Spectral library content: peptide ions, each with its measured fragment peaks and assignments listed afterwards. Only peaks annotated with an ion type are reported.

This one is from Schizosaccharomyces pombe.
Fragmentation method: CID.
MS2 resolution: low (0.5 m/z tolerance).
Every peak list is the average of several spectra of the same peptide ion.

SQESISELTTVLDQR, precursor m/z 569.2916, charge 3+
216.20 Th, 39 b2
303.20 Th, 150 y2
345.10 Th, 53 b3
418.20 Th, 460 y3
419.30 Th, 42 y3 13C
488.30 Th, 116 b9^2
529.70 Th, 198 b10-H2O^2
531.20 Th, 1000 y4
532.30 Th, 177 y4 13C
545.30 Th, 86 b5
579.50 Th, 870 b11-H2O^2
588.50 Th, 220 b11^2
630.40 Th, 186 y5
631.30 Th, 86 y5 13C
645.10 Th, 433 b12^2
746.00 Th, 134 y13^2
832.40 Th, 50 y7
975.40 Th, 60 b9
Probability: 99%